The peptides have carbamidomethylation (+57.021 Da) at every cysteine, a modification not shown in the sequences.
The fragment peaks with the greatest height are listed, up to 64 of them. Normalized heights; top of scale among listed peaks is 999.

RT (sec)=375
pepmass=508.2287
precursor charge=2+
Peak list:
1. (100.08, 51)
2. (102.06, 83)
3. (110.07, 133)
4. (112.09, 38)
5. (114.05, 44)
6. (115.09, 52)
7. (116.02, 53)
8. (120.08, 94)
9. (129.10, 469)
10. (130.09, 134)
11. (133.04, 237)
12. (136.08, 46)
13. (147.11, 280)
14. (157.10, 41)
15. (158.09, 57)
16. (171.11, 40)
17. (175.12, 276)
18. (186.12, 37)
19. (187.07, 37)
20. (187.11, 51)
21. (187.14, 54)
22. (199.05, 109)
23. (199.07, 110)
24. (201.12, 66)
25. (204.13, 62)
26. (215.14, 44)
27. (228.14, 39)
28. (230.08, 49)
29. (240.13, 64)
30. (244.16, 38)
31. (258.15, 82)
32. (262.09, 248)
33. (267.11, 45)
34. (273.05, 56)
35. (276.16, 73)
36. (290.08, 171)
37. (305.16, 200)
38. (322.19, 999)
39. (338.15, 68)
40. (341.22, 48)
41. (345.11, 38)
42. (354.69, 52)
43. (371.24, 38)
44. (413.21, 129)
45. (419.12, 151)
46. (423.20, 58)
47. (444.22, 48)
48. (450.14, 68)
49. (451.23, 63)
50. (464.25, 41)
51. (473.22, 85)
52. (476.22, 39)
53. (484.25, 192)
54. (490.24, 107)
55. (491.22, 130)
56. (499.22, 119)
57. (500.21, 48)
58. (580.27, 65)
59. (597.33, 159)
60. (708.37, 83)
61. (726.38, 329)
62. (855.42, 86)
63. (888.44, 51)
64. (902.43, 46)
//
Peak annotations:
322.19 internal-IAH
129.10 y1-H2O
726.38 y6
147.11 y1
262.09 a2
133.04 a1
484.25 y4
290.08 b2
597.33 y5
419.12 b3
130.09 y1-NH3
110.07 imm(H)
413.21 y3
499.22 p-H2O(2+)
855.42 y7
102.06 imm(E)
708.37 y6-H2O
258.15 y2-H2O
276.16 y2
338.15 internal-AHE
451.23 internal-EIAH
354.69 y6-H2O(2+)
Possible identities:
1. CEEIAHEK 99%
Modified residues: only the fixed ones
Chemical formula: C41H66N12O16S
Calculated mass: 1014.4440 Da
Precursor error: -1.2 ppm
Intensity explained: 61%
Backbone bonds with an ion: 7 of 7
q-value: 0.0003
Precursor neutral mass: 1014.443 Da

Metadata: Source species: Marchantia polymorpha. Recorded for this sample: run type: fraction series; material: thallus with rhizoids; pooled conditions: Tak-1, Tak-2, Mpfer-1, Mpmri-1; extract: strong cation exchange fractionation; fraction: SCX fraction 5. Proteolysis: trypsin. Measured on Q Exactive Plus (HCD).